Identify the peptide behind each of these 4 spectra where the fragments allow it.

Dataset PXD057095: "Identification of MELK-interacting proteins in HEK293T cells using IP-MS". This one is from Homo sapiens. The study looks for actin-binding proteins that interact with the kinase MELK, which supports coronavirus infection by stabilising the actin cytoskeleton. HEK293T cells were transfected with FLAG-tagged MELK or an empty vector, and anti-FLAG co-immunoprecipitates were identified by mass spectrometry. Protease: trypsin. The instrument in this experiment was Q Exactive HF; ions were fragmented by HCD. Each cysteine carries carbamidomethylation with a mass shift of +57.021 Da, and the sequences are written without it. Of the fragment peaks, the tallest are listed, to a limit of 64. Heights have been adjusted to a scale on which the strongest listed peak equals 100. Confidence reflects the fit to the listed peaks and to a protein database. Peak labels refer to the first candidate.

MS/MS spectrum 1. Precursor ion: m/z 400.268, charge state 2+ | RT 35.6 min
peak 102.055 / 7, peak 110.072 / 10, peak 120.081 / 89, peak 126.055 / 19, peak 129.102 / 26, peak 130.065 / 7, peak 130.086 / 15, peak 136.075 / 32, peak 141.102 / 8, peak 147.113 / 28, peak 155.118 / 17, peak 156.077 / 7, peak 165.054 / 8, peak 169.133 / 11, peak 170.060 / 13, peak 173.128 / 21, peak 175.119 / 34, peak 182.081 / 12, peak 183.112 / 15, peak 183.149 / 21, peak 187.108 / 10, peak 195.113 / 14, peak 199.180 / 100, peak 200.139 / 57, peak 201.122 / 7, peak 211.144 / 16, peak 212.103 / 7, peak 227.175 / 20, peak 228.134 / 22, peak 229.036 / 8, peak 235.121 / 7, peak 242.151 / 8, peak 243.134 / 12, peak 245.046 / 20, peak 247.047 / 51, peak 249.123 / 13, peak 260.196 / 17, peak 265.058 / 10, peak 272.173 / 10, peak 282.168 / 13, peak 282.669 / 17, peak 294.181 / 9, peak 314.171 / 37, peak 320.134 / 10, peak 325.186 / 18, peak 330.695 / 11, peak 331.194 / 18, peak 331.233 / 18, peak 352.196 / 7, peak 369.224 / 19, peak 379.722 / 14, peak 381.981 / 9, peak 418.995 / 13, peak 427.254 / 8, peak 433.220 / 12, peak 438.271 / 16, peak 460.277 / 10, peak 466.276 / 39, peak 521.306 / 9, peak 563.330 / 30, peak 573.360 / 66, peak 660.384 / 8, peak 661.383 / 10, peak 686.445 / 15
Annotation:
147.113 → y1 +K
260.196 → y2 +L
331.233 → y3 +A
460.277 → y4 +E
573.360 → y5 +L
686.445 → y6 +I
227.175 → b2 +LI
129.102 → y1-18
130.086 → y1-17
199.180 → a2
314.171 → int. LEA
427.254 → int. ILEA
102.055 → imm E
Suggested sequence: LILEALK [95%]
Molecular formula: C38H70N8O10
Calculated mass: 798.5215 Da
Matched intensity: 29%
Measured neutral mass: 798.521 Da
Order not fixed by the main ion series: none

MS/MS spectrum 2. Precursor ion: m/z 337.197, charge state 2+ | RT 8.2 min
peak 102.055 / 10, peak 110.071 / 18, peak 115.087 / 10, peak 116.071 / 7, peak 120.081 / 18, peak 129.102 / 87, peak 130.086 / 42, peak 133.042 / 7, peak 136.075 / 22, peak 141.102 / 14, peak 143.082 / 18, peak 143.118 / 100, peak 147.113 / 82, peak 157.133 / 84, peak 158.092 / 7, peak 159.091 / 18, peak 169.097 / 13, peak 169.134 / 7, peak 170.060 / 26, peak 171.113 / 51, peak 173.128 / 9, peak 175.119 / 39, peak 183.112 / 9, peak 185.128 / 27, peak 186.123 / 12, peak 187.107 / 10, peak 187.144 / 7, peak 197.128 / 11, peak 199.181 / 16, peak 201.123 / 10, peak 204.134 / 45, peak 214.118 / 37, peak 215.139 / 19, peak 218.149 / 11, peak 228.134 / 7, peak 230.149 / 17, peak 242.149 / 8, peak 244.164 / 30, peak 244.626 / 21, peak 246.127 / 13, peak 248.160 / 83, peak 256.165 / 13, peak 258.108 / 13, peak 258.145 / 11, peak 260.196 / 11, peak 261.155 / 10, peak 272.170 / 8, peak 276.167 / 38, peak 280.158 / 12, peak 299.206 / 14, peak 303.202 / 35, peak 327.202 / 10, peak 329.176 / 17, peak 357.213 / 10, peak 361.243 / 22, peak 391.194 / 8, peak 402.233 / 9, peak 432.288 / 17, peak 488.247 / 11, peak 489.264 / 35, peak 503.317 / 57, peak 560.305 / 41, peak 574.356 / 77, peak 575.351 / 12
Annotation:
147.113 → y1 +K
204.134 → y2 +G
303.202 → y3 +V
489.264 → y5 +AD
560.305 → y6 +A
185.128 → b2 +LA
256.165 → b3 +A
129.102 → y1-18
130.086 → y1-17
186.123 → y2-18
187.107 → y2-17
157.133 → a2
258.108 → int. AAD
Suggested sequence: LAADVGK [90%]
Molecular formula: C29H52N8O10
Calculated mass: 672.3806 Da
Matched intensity: 33%
Measured neutral mass: 672.379 Da
Order not fixed by the main ion series: none

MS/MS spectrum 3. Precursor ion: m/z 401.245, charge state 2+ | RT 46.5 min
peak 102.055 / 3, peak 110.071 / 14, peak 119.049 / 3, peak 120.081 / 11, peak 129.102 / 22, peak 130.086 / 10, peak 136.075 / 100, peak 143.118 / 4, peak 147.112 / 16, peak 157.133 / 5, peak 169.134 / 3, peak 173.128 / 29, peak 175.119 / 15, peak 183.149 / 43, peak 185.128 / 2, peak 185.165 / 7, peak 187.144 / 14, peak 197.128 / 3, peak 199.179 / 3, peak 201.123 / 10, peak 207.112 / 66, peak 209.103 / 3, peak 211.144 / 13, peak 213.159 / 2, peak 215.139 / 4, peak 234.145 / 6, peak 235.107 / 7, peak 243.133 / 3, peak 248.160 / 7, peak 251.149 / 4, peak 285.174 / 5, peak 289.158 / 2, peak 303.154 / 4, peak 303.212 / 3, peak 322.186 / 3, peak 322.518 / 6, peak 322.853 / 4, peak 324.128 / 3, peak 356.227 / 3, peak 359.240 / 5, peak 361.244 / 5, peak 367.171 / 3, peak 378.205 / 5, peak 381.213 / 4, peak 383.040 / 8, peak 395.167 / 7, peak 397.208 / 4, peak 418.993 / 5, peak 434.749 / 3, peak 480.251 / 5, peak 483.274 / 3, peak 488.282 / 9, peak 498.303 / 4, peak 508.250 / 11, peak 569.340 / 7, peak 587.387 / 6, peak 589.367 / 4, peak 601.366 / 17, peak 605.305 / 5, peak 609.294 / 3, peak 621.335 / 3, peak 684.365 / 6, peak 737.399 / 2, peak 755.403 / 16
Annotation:
175.119 → y1 +R
359.240 → y3 +LA
488.282 → y4 +E
601.366 → y5 +L
201.123 → b2 +SL
173.128 → a2
102.055 → imm E
Suggested sequence: SLLELAR [40%]; anything else [60%]
Measured neutral mass: 800.475 Da

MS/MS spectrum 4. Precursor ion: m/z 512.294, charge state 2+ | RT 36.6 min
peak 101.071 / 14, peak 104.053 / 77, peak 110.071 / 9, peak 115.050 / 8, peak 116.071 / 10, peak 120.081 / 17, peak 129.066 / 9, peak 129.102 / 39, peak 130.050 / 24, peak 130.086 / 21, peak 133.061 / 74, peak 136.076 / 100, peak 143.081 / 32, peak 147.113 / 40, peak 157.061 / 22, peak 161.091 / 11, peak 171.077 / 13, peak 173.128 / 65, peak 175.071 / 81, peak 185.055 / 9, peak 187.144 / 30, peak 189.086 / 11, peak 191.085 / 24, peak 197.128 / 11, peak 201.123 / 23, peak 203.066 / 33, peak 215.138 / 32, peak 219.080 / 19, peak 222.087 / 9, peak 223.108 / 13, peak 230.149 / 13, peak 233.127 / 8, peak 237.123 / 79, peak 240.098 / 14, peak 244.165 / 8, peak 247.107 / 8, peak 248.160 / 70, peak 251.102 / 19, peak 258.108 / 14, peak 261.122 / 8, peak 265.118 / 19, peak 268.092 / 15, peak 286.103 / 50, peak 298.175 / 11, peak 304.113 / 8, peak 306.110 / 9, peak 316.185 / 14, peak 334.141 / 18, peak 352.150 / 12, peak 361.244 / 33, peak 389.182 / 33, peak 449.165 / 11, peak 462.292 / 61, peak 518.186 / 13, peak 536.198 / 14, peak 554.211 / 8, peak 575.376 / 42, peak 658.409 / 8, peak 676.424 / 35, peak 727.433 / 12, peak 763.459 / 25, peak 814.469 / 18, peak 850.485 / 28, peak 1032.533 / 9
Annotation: no ion series assigned
Suggested sequence: none found
Measured neutral mass: 1022.573 Da